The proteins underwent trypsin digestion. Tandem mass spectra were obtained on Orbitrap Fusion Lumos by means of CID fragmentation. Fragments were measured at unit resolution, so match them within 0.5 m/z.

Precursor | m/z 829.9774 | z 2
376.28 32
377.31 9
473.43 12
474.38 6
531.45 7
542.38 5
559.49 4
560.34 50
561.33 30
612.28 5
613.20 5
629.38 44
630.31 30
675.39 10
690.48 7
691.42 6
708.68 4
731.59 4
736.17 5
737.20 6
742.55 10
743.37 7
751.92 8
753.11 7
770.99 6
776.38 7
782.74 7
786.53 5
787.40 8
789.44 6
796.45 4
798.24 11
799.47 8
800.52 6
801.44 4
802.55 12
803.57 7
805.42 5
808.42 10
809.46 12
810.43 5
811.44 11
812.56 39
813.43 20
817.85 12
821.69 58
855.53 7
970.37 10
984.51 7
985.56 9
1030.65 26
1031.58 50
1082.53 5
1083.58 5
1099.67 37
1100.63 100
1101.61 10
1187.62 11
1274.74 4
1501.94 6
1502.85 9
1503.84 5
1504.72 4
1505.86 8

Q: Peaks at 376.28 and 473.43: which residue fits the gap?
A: A residue mass of 97.05, that of proline (P), matches the observed gap of 97.15.

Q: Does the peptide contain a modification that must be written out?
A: Yes, the peptide bears a TMT 6/10/11-plex tag on the N-terminus and a TMT 6/10/11-plex tag on K11.

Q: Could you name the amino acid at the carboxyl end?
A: K (lysine).

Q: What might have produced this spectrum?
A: [TMT6plex]-RAGDLLEDSPK[TMT6plex], probability 99%

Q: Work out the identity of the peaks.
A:
- y1, 376.28
- y2, 473.43
- y3, 560.34
- y4, 675.39
- y7, 1030.65
- b4, 629.38
- b5, 742.55
- b6, 855.53
- b7, 984.51
- b8, 1099.67
- y3-H2O, 542.38
- y5-H2O, 786.53
- y5-NH3, 787.40
- b4-NH3, 612.28
- b8-NH3, 1082.53
- y1 M+1, 377.31

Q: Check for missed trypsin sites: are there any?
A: The enzyme failed to cut after R1, giving a count of 1.